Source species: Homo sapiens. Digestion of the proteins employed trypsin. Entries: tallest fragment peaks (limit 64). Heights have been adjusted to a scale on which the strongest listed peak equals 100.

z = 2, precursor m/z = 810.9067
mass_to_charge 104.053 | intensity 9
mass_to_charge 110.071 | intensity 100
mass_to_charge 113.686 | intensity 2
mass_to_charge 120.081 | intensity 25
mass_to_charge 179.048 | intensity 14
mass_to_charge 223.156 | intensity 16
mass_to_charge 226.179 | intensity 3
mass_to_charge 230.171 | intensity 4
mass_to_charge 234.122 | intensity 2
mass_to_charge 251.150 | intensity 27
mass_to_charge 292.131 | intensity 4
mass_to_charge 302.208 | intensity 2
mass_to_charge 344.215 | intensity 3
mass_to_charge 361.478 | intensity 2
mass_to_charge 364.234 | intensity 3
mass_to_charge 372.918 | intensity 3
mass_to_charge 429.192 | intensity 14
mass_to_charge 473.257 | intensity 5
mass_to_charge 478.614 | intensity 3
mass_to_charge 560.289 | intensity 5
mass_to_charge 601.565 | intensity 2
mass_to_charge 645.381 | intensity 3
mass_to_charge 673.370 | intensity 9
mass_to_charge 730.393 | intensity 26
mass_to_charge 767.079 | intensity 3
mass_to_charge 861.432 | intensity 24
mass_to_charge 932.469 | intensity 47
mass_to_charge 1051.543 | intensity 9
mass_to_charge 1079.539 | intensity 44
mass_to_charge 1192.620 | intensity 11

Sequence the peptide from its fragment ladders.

The precursor at m/z 810.9067 with charge 2+ has a neutral mass of 1619.799 Da.

y series (read from the C-terminus; start 19.018, water plus a proton):
y1 179.048: +160.030 = C(+57.02)
y2 292.131: +113.083 = L/I
y3 429.192: +137.061 = H
Intact peptide (MH+) less the final y ion: 1191.61 = residues not identified by this step

b series | from N-terminus | start H+ (1.007):
b1 344.215: +343.208 = N with the terminal +229.16
b2 473.257: +129.042 = E
b3 560.289: +87.032 = S
b4 673.370: +113.081 = L/I
b5 730.393: +57.023 = G
b6 861.432: +131.039 = M
b7 932.469: +71.037 = A
b8 1079.539: +147.070 = F
b9 1192.620: +113.081 = L/I
Whole peptide (MH+, less water) minus the last b ion: 410.18 = residues not identified by this step

For the matched peptide, [TMT6plex]-NESLGMAFLHLC[Carbamidomethyl], the calculated mass is 1619.800 Da. These steps cannot tell L from I.

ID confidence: secure
Ion assignments:
104.053 M immonium
110.071 H immonium
120.081 F immonium
179.048 y1
223.156 int(LH-CO)
230.171 whole tag
251.150 int(LH)
292.131 y2
344.215 b1
364.234 int(LHL)
429.192 y3
473.257 b2
560.289 b3
645.381 a4
673.370 b4
730.393 b5
861.432 b6
932.469 b7
1051.543 a8
1079.539 b8
1192.620 b9